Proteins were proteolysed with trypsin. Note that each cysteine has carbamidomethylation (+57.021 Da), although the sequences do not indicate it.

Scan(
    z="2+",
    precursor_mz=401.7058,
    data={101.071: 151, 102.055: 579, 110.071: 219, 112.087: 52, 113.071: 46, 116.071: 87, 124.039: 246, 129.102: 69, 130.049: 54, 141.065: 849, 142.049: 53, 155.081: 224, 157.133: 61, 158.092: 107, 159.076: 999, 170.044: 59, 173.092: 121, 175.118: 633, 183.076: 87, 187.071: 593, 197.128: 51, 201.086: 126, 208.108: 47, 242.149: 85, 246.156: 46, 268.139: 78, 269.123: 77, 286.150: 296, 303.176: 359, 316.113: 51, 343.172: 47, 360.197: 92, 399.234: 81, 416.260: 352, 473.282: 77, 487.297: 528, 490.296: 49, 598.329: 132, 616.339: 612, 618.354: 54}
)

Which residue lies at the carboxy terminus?
That is arginine (R).

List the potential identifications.
- GEEALQR 0.99

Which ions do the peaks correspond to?
101.071 (Imm-Q) | 102.055 (Imm-E) | 112.087 (Imm-R-NH3) | 158.092 (y1-NH3) | 159.076 (a2) | 173.092 (int EA-CO) | 175.118 (y1) | 183.076 (int EA-H2O) | 187.071 (b2) | 201.086 (int EA) | 242.149 (int LQ) | 286.150 (y2-NH3) | 303.176 (y2) | 316.113 (b3) | 399.234 (y3-NH3) | 416.260 (y3) | 487.297 (y4) | 598.329 (y5-H2O) | 616.339 (y5)